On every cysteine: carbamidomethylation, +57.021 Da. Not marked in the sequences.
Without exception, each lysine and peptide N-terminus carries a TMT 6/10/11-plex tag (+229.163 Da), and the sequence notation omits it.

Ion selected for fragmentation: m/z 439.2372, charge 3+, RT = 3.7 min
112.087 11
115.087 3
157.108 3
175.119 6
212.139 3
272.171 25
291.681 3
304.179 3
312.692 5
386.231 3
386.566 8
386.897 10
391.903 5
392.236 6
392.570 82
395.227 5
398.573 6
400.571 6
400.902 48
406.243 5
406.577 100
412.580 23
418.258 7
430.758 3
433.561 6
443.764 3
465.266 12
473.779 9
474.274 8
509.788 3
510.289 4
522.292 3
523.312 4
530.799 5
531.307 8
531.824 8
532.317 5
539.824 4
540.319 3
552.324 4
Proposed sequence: THRPRS(+79.97)PR
Confidence in the match: high
PTMs: phosphorylation on S6
Chemical formula: C49[13C]4H92N20[15N]O16P
Explained intensity: 37%
Observed mass: 1314.690 Da
Residues whose order the peaks leave open: T1-R3, P4-S6
Fragment ions:
175.119  y1+ +R
272.171  y2+ +P
312.692  b3++ +THR
157.108  y1-H2O+
304.179  b3-NH3++
430.758  b5-NH3++
473.779  b6-H3PO4++
406.577  prec-H3PO4+++
433.561  prec-NH3+++
112.087  R-NH3 immonium

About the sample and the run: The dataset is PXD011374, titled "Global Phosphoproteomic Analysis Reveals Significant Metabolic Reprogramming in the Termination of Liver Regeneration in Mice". Sample from Mus musculus. Sample details: material: liver; extract: phosphopeptides (IMAC enrichment). Digestion of the proteins employed trypsin. The mass spectrometer used was Q Exactive Plus, with HCD as the fragmentation method.